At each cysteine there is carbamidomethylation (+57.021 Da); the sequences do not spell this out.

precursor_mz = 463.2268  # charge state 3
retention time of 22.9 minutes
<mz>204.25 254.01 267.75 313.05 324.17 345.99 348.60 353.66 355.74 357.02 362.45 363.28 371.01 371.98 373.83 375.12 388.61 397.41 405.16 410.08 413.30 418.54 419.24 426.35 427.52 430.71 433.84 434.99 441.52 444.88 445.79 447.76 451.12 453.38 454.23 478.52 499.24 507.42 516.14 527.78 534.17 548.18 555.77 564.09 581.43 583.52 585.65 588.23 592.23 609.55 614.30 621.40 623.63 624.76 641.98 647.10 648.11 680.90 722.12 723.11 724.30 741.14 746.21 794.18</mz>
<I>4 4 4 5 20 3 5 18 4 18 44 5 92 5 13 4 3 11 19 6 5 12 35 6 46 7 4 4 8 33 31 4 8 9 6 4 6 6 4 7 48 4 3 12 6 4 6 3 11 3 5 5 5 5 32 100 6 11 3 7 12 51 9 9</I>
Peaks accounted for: 534.17 = y(5); 647.10 = y(6); 324.17 = y(6)++; 746.21 = y(7); 430.71 = y(8)++; 641.98 = b(6); 741.14 = b(7); 371.01 = b(7)++; 427.52 = b(8)++; 564.09 = b(10)++; 357.02 = y(4)-NH3; 418.54 = b(8)-H2O++; 373.83 = y(7)++ or y(4); 648.11 = y(6) isotope
Best hit: SHSDTNVLCLGGK - 99%
Chemical formula: C56H94N18O21S
Precursor mass error: +1.7 ppm
Bonds covered: 5 of 12
Source protein: Ribose 5-phosphate isomerase B (C8U37_11536, A0A2T5IGP5)
Location: 97-109
Species: Trichococcus patagoniensis
Measured neutral mass: 1386.659 Da
Residues the ladder does not order: S1-T5, C9-L10, G11-K13

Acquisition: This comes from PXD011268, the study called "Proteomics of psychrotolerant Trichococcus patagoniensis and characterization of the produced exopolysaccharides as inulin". Species of origin: Trichococcus patagoniensis. The study examines cold adaptation in the psychrotolerant bacterium Trichococcus patagoniensis, which grows best at 30 °C but can grow below 0 °C and produces exopolysaccharide in the cold. Proteomes of cells grown at 0 °C and 30 °C were compared in quadruplicate cultures. Each sample was split into 4 gel slices, and the exopolysaccharide was characterised. Recorded for this sample: strain: DSM 18806T; material: cells; treatment: growth at 30 °C; extract: French press lysate, in-gel tryptic digest; fraction: gel slice d. Protease for the digest: trypsin. Fragmentation: CID; instrument: LTQ Orbitrap. Low-resolution MS/MS; allow 0.5 m/z on fragment masses.